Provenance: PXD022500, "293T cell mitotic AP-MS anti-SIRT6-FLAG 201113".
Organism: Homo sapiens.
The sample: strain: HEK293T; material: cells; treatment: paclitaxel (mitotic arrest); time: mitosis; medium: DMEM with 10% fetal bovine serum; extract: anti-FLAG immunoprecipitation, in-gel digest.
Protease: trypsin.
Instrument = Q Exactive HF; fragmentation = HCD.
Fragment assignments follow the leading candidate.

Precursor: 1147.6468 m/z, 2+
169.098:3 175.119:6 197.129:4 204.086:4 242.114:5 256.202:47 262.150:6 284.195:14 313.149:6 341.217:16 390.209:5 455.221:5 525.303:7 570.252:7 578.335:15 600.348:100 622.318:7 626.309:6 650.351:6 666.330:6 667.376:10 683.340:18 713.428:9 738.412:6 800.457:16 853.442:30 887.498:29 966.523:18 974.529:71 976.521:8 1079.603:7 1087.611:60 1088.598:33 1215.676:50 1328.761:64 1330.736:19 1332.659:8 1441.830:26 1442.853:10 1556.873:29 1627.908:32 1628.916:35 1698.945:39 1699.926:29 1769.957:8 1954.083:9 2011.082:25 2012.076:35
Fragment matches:
600.348,y5+
974.529,y9+
1328.761,y12+
1087.611,y10+
1215.676,y11+
256.202,a2+
1698.945,y16+
1628.916,y15+ 13C
2012.076,y20+ 13C
1627.908,y15+
853.442,b9+
887.498,y8+
1556.873,y14+
1441.830,y13+
2011.082,y20+
966.523,b10+
341.217,b3+
800.457,y7+
578.335,b6-H2O+
284.195,b2+
667.376,b7+
1954.083,y19+
713.428,y6+
1769.957,y17+
1079.603,b11+
525.303,b5+
313.149,internal GPSA
738.412,b8+
262.150,y2+
175.119,y1+
390.209,y3+
242.114,internal GPS
Candidate sequences: {"[Carbamidomethyl]-LLGPSAAADILQLSSSLPLQSR": "60%"}
Neutral mass: 2293.279 Da